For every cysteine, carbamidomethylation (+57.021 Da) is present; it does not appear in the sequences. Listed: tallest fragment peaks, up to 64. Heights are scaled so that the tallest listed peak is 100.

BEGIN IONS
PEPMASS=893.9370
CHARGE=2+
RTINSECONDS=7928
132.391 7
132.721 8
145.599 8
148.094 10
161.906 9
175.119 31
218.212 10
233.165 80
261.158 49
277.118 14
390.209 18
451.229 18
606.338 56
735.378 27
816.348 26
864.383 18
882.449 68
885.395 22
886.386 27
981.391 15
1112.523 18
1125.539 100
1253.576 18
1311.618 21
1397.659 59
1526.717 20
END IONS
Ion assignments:
175.119	y1 +R
606.338	y5
735.378	y6 +E
882.449	y7 +F
1125.539	y9 +GW
1397.659	y12 +SGQ
1526.717	y13 +E
261.158	b2 +LF
390.209	b3 +E
233.165	a2
277.118	FE internal
Proposed peptide: LFESGQGWFEGLFNR (very strong)
Chemical formula: C84H115N21O23 | Calculated monoisotopic mass: 1785.8475 Da | Precursor mass error: +6.7 ppm | Explained intensity: 69% | Measured neutral mass: 1785.859 Da

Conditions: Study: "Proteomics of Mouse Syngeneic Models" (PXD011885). Biological source: Mus musculus. For digestion, trypsin was used. Acquisition details: instrument Q Exactive, fragmentation HCD.